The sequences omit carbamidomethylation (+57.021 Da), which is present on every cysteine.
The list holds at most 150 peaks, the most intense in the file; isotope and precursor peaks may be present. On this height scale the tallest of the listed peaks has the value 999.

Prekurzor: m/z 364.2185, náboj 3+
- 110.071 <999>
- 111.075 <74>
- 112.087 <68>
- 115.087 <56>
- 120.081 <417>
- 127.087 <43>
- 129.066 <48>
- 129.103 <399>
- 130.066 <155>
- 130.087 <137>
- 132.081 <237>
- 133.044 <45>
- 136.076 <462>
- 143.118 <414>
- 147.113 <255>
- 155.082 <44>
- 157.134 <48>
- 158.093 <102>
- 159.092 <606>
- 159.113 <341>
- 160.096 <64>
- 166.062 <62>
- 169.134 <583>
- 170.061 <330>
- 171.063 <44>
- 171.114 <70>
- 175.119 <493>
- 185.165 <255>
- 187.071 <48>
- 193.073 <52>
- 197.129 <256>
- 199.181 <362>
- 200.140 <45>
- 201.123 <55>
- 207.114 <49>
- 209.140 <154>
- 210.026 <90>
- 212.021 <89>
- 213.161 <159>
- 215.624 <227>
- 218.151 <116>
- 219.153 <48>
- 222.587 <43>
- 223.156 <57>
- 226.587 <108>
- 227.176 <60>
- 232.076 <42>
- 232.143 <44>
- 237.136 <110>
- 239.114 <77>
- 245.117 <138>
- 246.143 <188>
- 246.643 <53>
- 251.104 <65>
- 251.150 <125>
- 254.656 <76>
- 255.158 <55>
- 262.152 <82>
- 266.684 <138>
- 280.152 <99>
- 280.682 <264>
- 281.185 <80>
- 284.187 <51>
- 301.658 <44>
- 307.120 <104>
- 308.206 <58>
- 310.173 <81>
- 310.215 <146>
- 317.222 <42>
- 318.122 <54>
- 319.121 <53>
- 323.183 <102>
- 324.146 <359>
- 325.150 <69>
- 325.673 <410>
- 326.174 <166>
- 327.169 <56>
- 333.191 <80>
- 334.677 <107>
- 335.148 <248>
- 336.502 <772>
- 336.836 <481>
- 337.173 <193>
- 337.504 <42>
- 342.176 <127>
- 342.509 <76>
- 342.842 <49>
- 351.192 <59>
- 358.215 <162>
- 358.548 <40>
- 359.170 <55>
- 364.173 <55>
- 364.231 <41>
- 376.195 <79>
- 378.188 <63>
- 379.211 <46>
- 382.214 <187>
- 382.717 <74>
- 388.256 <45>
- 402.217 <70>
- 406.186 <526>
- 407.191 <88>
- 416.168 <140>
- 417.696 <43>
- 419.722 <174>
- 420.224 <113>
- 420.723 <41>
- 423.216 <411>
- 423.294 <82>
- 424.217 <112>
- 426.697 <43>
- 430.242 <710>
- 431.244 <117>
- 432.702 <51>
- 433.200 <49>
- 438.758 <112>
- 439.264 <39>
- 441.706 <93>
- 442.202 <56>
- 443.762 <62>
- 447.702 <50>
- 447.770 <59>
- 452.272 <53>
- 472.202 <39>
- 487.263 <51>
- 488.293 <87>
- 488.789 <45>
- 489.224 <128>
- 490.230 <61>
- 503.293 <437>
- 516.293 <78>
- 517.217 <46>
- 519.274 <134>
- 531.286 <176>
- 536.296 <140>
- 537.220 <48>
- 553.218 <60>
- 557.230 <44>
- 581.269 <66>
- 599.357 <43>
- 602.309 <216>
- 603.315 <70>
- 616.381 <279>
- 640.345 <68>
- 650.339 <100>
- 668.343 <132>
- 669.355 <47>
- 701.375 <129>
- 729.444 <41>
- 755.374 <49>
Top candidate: PVILHTPTGR
Chance of being right: 99%
Intensity explained: 29%
Bond coverage: 8 of 9
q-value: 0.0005
Precursor neutral mass: 1089.634 Da
Cleavage: one end was not made by the enzyme
Peak labels: 110.07 is imm. H | 430.24 is y4 | 169.13 is a2 | 175.12 is y1 | 325.67 is y6-18^2 | 280.68 is b5^2 | 197.13 is b2 | 215.62 is y4^2 | 382.21 is y7-18^2 | 531.29 is y5 | 326.17 is y6-18^2 iso1 | 358.22 is prec-18^3 | 310.22 is b3 | 668.34 is y6 | 431.24 is y4 iso1 | 438.76 is y8-18^2 | 334.68 is y6^2 | 158.09 is y1-17 | 650.34 is y6-18 | 488.29 is y9-18^2 | 423.29 is b4 | 333.19 is y3 | 281.19 is b5^2 iso1 | 382.72 is y7-18^2 iso1 | 111.08 is imm. H iso1 | 112.09 is imm. R-17 | 447.77 is y8^2 | 207.11 is y4-17^2 | 232.14 is y2 | 358.55 is prec-18^3 iso1 | 439.26 is y8-18^2 iso1

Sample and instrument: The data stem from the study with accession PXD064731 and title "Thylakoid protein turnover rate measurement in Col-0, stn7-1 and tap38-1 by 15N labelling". The sample was sourced from Arabidopsis thaliana. Thylakoid proteins reduced (TCEP), alkylated (iodoacetamide), trypsin in-solution digest, C18 desalting; nano-LC (Ultimate 3000, PepMap C18) on Orbitrap Exploris 240 with a long acetonitrile gradient; 15N metabolic labelling for turnover. Sample conditions: strain: Col-0; genotype: wild type; treatment: 15N metabolic labelling. Digest: trypsin. Instrument and fragmentation method: Orbitrap Exploris 240, HCD.